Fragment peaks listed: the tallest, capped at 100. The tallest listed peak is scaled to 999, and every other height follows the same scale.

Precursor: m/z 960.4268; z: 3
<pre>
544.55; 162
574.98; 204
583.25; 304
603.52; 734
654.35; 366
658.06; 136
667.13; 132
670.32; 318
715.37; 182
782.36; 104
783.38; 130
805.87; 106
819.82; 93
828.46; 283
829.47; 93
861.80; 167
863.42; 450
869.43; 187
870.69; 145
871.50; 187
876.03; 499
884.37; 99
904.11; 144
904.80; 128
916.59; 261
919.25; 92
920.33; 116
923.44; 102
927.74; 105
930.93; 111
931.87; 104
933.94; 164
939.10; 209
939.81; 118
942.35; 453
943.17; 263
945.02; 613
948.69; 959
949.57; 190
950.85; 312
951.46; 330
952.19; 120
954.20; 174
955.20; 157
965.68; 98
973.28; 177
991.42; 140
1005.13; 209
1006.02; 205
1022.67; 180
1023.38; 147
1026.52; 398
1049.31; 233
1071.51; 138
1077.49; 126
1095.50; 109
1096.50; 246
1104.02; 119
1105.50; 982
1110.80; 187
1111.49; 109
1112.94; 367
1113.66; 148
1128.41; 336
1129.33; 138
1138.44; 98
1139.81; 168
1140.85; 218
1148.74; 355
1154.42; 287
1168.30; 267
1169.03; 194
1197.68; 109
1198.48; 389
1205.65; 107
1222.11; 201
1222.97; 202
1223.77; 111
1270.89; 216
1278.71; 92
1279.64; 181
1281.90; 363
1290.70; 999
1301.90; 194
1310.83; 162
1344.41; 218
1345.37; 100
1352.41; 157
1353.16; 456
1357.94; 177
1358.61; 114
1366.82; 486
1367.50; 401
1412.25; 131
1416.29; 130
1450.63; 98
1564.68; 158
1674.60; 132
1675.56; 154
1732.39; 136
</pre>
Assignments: 583.25: y4; 654.35: y5; 715.37: y12^2+; 782.36: y6; 783.38: b14^2+; 869.43: y7; 904.80: b16^2+; 948.69: b17^2+; 1071.51: y9; 1111.49: y10-17 or a10; 1113.66: b20^2+; 1128.41: y10; 1129.33: y10 isotope; 1148.74: b21^2+; 1279.64: b23^2+; 1353.16: b24^2+; 1450.63: b13
Candidate: VFLHPN(+0.98)AEDDPTLDWGSDSQAM(+15.99)NFR [tentative, 40%]; alternatively VFLHPNAEDDPTLDWGSDSQAM(+15.99)NFR isolated at M+1 [speculative, 20%]; alternatively something else [tentative, 40%]

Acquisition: Cell pellets sonicated, proteins separated by SDS-PAGE with in-gel digestion, or S-Trap plus basic pH reversed-phase fractionation for pairwise pellets; supernatants enriched with StrataClean beads then gel. C18 nanoLC, CID data-dependent MS/MS on LTQ Orbitrap, Velos Pro or Elite. Conditions of this sample: medium: YCFA medium. The sample was digested using trypsin. Tandem mass spectra were obtained by CID. The fragment scans are low resolution (about ±0.5 m/z).